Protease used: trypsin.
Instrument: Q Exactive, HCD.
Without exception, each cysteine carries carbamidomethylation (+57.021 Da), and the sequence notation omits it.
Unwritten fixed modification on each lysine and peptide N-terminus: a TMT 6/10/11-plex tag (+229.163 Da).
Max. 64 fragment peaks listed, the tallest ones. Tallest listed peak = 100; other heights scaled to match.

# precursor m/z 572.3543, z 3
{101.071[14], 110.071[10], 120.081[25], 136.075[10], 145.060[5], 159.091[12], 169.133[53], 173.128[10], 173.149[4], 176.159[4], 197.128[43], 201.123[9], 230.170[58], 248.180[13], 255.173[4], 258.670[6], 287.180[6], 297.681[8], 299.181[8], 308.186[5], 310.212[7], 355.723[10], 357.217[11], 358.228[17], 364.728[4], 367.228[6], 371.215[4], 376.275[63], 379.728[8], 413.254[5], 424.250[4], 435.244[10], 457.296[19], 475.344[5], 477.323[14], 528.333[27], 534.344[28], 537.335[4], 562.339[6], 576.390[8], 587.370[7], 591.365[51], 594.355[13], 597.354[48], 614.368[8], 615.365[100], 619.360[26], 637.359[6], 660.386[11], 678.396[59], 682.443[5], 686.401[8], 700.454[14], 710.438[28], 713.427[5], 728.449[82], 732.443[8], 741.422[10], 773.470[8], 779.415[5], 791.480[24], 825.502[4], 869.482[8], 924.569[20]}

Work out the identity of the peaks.
mz,ion
376.275,y1
477.323,y2
534.344,y3
591.365,y4
678.396,y5
791.480,y6
358.228,b1
457.296,b2
528.333,b3
615.365,b4
728.449,b5
825.502,b6
924.569,b7
258.670,y3-18^2
287.180,y4-18^2
660.386,y5-18
773.470,y6-18
597.354,b4-18
710.438,b5-18
587.370,a4
700.454,a5
145.060,internal-SG
169.133,internal-PV-28
173.128,internal-SI-28
197.128,internal-PV
201.123,internal-SI
310.212,internal-IPV
101.071,immonium Q
230.170,tag ion

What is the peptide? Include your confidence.
QVASIPVLSGGTK
Probability correct: 0.99
Likely interfering peptide: HGLGFQIIGGEK [z=3] - b2 424.250, b3 537.335, y3 562.339, b4 594.355, y4 619.360, y5 732.443, b5 741.422, b6 869.482